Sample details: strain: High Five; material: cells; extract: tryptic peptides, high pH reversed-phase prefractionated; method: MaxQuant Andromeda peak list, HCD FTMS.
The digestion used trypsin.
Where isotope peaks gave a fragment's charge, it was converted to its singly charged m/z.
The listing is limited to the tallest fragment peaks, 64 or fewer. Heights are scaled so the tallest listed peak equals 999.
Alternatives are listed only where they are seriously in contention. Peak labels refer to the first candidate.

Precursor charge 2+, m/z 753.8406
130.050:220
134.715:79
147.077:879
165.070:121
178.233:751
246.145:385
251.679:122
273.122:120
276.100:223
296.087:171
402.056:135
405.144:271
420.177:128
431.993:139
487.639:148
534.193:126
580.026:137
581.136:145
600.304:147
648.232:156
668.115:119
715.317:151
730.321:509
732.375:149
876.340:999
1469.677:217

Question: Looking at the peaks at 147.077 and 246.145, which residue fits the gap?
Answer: Between the peaks lies a gap of 99.068, matching valine (V), for which the residue mass is 99.068.

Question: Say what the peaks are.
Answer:
147.077 y1+ +Q
246.145 y2+ +V
276.100 b2+ +M[Oxidation]Q
405.144 b3+ +E
534.193 b4+ +E
648.232 b6+ +GG
876.340 b8+ +LD
130.050 y1-NH3+
273.122 internal-GTN

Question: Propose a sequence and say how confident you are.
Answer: M[Oxidation]QEEGGLDLGTNVQ
Estimated confidence: 99%
Competing matches: -

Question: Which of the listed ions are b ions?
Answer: b2, b3, b4, b6 and b8.

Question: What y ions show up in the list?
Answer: y1 and y2.

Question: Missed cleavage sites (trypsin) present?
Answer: Missed cleavages: none.